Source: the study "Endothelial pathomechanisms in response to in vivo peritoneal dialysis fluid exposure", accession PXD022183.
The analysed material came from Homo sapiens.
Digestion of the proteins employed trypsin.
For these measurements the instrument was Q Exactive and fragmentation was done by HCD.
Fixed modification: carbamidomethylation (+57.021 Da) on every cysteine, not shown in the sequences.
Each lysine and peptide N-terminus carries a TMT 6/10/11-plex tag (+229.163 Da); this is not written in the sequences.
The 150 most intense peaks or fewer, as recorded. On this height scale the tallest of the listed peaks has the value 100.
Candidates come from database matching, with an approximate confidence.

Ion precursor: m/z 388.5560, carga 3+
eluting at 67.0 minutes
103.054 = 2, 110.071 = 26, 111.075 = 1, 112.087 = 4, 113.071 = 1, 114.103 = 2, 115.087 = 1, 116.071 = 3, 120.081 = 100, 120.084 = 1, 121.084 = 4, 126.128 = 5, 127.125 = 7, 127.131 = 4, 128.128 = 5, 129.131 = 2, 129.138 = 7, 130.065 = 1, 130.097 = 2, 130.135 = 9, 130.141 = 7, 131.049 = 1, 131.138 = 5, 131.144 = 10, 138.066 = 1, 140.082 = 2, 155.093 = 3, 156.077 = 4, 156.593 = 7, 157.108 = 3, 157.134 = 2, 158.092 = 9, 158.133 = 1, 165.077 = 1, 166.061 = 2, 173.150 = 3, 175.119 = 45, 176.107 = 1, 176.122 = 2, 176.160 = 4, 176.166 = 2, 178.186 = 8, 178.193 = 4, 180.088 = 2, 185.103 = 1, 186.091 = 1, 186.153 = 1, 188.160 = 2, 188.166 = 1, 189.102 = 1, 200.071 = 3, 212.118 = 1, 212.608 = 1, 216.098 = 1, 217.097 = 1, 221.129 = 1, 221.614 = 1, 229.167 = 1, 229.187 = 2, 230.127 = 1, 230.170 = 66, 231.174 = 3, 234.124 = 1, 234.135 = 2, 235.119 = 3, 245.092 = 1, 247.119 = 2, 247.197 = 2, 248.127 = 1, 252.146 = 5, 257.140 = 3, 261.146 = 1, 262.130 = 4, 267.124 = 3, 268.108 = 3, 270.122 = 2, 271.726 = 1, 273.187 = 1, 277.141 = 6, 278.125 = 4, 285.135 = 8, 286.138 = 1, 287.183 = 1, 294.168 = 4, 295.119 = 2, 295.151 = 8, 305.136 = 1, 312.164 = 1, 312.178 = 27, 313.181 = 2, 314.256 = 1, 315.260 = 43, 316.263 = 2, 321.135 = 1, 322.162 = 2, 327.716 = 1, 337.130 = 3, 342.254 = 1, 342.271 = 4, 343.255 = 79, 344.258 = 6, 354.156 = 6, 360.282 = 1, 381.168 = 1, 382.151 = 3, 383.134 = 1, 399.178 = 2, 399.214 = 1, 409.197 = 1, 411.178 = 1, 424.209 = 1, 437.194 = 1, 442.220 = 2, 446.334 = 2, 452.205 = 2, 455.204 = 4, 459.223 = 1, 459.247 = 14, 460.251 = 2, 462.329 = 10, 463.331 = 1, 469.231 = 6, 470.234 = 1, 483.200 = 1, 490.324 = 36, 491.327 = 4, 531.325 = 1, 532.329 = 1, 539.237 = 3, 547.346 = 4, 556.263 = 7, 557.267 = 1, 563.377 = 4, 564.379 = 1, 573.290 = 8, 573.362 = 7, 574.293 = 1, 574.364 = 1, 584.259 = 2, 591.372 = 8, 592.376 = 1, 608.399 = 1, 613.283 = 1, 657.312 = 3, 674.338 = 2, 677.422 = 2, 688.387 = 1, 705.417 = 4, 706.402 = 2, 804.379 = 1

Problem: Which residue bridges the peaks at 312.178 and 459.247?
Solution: The two peaks differ by 147.069; this matches phenylalanine (F), residue mass 147.068.

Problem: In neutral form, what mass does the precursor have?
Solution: Mass (neutral) 1162.646 Da, computed as (m/z − 1.00728) × 3.

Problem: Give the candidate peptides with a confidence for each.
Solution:
1) IFTNFHR, good
2) LFTNFHR, speculative
These differ only by I and L, which have the same mass.

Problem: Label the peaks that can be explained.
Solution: 110.071 = immonium H | 111.075 = immonium H 13C | 112.087 = immonium R-NH3 | 120.081 = immonium F | 121.084 = immonium F 13C | 126.128 = reporter ion | 127.125 = reporter ion | 127.131 = reporter ion | 128.128 = reporter ion | 129.131 = reporter ion | 129.138 = reporter ion | 130.135 = reporter ion | 130.141 = reporter ion | 131.138 = reporter ion | 131.144 = reporter ion | 156.593 = y2++ | 157.108 = y1-H2O | 158.092 = y1-NH3 | 175.119 = y1 | 176.122 = y1 13C | 216.098 = internal-TN | 221.614 = y3-NH3++ | 230.127 = y3++ | 230.170 = intact tag | 231.174 = intact tag 13C | 257.140 = internal-FH-CO | 285.135 = internal-FH | 286.138 = internal-FH 13C | 294.168 = y2-H2O | 295.151 = y2-NH3 | 312.178 = y2 | 313.181 = y2 13C | 315.260 = a1 | 316.263 = a1 13C | 343.255 = b1 | 344.258 = b1 13C | 399.178 = internal-NFH | 442.220 = y3-NH3 | 459.247 = y3 | 460.251 = y3 13C | 462.329 = a2 | 463.331 = a2 13C | 490.324 = b2 | 491.327 = b2 13C | 556.263 = y4-NH3 | 557.267 = y4-NH3 13C | 563.377 = a3 | 564.379 = a3 13C | 573.290 = y4 | 573.362 = b3-H2O | 574.293 = y4 13C | 574.364 = b3-H2O 13C | 591.372 = b3 | 592.376 = b3 13C | 657.312 = y5-NH3 | 674.338 = y5 | 677.422 = a4 | 688.387 = b4-NH3 | 705.417 = b4 | 804.379 = y6-NH3

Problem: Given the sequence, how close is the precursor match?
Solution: Calculation gives m/z 388.5556, hence an error of +1.0 ppm.

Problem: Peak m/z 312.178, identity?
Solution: Identity of m/z 312.178: y2 - the last 2 residues (HR), charge 1+.

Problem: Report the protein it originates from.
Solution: Phosphatidylinositol transfer protein beta isoform (PITPNB, P48739), residues 220 to 226 (shared; other genes: 1).